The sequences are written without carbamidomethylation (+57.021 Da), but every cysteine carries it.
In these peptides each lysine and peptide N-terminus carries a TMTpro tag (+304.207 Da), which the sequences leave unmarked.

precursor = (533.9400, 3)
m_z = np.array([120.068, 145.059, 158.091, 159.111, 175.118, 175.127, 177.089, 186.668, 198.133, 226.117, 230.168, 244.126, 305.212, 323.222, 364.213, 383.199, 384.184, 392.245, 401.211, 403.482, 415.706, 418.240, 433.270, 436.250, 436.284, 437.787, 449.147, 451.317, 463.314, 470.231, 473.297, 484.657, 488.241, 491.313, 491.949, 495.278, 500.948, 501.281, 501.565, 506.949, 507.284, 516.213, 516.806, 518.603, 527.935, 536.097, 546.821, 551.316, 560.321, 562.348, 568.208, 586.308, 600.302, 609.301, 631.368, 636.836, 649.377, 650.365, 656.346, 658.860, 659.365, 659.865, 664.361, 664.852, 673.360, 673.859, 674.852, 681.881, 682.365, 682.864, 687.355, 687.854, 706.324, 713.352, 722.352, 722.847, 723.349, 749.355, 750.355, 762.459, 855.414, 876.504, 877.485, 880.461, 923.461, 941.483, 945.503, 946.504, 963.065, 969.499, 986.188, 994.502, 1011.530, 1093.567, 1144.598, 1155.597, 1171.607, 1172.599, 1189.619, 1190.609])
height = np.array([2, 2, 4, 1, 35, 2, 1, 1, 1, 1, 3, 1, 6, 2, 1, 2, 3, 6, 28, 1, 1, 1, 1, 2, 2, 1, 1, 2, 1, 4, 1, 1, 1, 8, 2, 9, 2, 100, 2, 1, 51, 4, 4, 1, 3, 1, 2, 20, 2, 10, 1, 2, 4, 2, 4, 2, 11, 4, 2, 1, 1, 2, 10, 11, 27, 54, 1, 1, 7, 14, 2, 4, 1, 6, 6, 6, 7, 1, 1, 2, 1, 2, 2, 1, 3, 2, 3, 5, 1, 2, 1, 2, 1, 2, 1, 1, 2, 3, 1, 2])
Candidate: SVASLNRS[Phospho]PER, probability 99%
Chemical formula: C57[13C]7H112N19[15N]2O24P | Calculated mass: 1598.8102 Da | Mass error: -7.5 ppm | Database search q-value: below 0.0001 | Observed mass: 1598.798 Da | Stretches of unproven order: P9-E10
Fragment matches: 175.12 y1, 401.21 y3, 568.21 y4, 392.25 b1, 491.31 b2, 562.35 b3, 649.38 b4, 762.46 b5, 876.50 b6, 516.81 b7²⁺, 600.30 b8²⁺, 713.35 b10²⁺, 158.09 y1-NH3, 383.20 y3-H2O, 384.18 y3-NH3, 470.23 y4-H3PO4, 1011.53 y9-H3PO4, 473.30 b2-H2O, 631.37 b4-H2O, 551.32 b8-H3PO4²⁺, 664.36 b10-H3PO4²⁺, 463.31 a2, 501.28 precursor-H3PO4³⁺, 527.94 precursor-H2O³⁺, 305.21 tag ion

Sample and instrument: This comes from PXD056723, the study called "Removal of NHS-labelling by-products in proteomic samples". The study's record names Homo sapiens and Bos taurus. Sample conditions: strain: Expi293; material: cell line tryptic peptides; treatment: pooled quench conditions; extract: phosphopeptide enriched (Zr IMAC); pooled channels: Tris, hydroxylamine, methylamine quench. enzyme=trypsin. The mass spectrometer used was Orbitrap Ascend, with HCD as the fragmentation method.